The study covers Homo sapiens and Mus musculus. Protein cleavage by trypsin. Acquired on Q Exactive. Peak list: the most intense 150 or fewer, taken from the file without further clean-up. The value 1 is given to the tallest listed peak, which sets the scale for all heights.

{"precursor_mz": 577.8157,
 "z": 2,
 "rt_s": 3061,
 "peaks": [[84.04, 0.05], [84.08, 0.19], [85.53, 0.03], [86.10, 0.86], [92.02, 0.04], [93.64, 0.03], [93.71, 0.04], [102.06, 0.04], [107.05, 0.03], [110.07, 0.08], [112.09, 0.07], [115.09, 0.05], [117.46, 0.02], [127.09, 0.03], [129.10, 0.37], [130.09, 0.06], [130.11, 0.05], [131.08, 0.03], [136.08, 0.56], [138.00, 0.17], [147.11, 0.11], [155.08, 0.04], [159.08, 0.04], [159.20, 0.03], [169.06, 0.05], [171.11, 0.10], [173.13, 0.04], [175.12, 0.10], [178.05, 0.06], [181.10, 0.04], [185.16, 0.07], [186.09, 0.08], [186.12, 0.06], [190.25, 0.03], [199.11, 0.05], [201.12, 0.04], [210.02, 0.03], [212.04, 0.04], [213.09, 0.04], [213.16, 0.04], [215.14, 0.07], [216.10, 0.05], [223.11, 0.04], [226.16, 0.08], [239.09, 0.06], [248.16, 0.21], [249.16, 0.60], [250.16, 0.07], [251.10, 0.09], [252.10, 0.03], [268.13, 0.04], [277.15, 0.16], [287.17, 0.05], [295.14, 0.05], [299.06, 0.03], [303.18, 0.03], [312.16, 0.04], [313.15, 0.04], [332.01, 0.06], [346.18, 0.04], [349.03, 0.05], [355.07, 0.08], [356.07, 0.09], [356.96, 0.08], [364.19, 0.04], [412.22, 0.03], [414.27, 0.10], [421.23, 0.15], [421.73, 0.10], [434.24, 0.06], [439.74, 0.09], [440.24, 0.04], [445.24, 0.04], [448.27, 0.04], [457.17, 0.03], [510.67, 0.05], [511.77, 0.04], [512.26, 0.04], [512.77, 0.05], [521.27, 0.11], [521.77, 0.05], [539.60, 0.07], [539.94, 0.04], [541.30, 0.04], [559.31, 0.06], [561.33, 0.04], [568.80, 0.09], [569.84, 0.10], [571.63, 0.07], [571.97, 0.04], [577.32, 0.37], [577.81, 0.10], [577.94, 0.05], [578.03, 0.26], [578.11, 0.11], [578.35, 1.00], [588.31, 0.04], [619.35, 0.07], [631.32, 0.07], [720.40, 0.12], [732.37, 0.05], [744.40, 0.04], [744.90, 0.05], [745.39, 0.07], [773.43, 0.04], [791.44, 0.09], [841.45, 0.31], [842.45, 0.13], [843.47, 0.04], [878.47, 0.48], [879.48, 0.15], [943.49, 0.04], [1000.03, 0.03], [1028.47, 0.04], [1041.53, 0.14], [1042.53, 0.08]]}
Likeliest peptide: IYSATGKWTK, near certain, 99%
PTMs: none | Elemental formula: C54H83N13O15 | Calculated monoisotopic mass: 1153.6132 Da | Bond coverage: 8 of 9 | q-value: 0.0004
Fragment annotation: L/I immonium (86.10); a2 (249.16); Y immonium (136.08); y8 (878.47); y1-H2O (129.10); y2 (248.16); K-NH3 immonium (84.08); b2 (277.15); y8 M+1 (879.48); y9 (1041.53); y6 (720.40); y9++ (521.27); y1 (147.11); precursor++ (577.81); y7 (791.44); y8++ (439.74); precursor-H2O++ (568.80); YS internal (251.10); y9 M+1 (1042.53); a2 M+1 (250.16); y5 (619.35); y1-NH3 (130.09); y3 (434.24); GK internal (186.12); TGK internal (287.17); y1-H2O M+1 (130.11); y7-H2O (773.43); YS-CO internal (223.11); SA internal (159.08); y8++ M+1 (440.24); b3 (364.19); b3-H2O (346.18); y9-H2O++ (512.26); SA-CO internal (131.08); YS internal M+1 (252.10)